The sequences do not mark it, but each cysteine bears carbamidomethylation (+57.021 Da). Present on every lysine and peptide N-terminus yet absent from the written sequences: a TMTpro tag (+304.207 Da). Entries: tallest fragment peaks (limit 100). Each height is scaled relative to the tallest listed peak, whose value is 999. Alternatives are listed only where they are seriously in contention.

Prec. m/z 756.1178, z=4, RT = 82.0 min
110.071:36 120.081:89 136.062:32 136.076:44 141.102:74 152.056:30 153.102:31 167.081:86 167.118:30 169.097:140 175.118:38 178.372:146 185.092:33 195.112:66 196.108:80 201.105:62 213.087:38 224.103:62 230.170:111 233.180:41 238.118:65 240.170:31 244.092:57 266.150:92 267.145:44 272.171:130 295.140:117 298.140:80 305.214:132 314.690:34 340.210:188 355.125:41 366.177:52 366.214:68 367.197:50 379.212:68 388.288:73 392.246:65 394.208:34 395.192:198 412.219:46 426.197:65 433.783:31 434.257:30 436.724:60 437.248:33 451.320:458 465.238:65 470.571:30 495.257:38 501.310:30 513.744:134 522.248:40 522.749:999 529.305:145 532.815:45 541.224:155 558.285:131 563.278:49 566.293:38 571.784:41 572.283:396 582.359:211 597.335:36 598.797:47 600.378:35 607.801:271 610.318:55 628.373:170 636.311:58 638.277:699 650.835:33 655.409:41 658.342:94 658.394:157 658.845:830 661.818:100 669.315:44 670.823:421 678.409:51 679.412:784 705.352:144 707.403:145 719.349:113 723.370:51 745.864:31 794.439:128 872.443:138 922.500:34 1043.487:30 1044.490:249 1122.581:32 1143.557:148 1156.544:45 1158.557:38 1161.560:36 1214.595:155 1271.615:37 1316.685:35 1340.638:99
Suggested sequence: SHVEDGDVAGS(ph)PAVPPAEQDPMK
Confidence: 99%
Modified residues: phosphorylation on S11
Mass error: -0.9 ppm
Share of listed intensity explained: 74%
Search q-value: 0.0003
Protein's organism: Mus musculus
Order not fixed by the main ion series: S11-V14, A17-E18
Ion assignments:
* 522.749 = b7++
* 658.845 = y9++
* 679.412 = y3
* 638.277 = internal PPAEQD
* 451.320 = y1
* 670.823 = b11-H3PO4++
* 572.283 = b8++
* 607.801 = b9++
* 1044.490 = b7
* 582.359 = y2
* 395.192 = internal PPAE
* 340.210 = y3++
* 628.373 = b3
* 1214.595 = b9
* 541.224 = internal PAEQD
* 1143.557 = b8
* 529.305 = b2
* 169.097 = internal PA
* 872.443 = b5
* 513.744 = b7-H2O++
* 305.214 = whole tag
* 794.439 = y4
* 719.349 = b12-H3PO4++
* 1340.638 = b11-H3PO4
* 266.150 = internal PPA
* 298.140 = internal PAE
* 141.102 = internal PA-CO
* 379.212 = b4++
* 195.112 = internal PP
* 426.197 = internal PAEQ
* 465.238 = b6++
* 392.246 = b1
* 436.724 = b5++
* 636.311 = b10++
* 244.092 = internal QD
* 610.318 = y8++
* 366.177 = internal HVE
* 563.278 = b8-H2O++
* 598.797 = b9-H2O++
* 213.087 = internal DP
* 1271.615 = b10
* 110.071 = immonium H
* 600.378 = a3
* 1316.685 = y9
* 314.690 = b3++
* 922.500 = y5
* 185.092 = internal DP-CO
* 1122.581 = y7
* 167.118 = internal PP-CO
* 501.310 = a2

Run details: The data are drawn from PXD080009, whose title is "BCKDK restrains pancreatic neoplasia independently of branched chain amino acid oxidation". The sample was taken from Mus musculus. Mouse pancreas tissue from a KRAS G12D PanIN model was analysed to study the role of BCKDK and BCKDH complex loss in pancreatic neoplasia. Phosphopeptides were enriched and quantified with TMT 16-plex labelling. Sample conditions: material: pancreas tissue; extract: phosphopeptide enrichment (Fe-NTA). Protein digestion was performed with trypsin. Tandem mass spectra were obtained on Orbitrap Fusion Lumos by means of HCD fragmentation.